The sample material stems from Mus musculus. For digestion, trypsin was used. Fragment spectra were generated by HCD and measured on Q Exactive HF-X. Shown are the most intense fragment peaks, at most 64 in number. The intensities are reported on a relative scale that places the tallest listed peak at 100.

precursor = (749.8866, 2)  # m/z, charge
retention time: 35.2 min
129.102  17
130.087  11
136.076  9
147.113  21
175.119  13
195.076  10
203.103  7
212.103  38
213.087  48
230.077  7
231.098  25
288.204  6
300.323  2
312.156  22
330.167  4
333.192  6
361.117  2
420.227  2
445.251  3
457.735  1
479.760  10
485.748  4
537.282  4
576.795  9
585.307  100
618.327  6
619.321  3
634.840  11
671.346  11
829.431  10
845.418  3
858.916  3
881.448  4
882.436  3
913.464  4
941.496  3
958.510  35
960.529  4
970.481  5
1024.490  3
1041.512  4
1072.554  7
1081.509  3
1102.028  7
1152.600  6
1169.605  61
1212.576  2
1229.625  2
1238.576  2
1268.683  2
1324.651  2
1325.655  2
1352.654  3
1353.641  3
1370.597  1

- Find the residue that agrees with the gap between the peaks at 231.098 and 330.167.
  The gap amounts to 99.069; the matching residue is valine (V) at residue mass 99.068.

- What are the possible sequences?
  1. ETVPNPSRPTSWK (99%)

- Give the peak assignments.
  y1 = 147.113; y2 = 333.192; y3 = 420.227; y5 = 618.327; y8 = 958.510; y8^2 = 479.760; y9 = 1072.554; y10 = 1169.605; y10^2 = 585.307; y11 = 1268.683; y11^2 = 634.840; b2 = 231.098; b3 = 330.167; b8 = 881.448; b12 = 1352.654; y1-H2O = 129.102; y1-NH3 = 130.087; y10-NH3^2 = 576.795; b2-H2O = 213.087; b3-H2O = 312.156; a2 = 203.103; internal-PN = 212.103

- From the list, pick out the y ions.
  y1, y2, y3, y5, y8, y9, y10 and y11.

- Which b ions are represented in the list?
  b2, b3, b8 and b12.

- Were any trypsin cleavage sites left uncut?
  None were missed.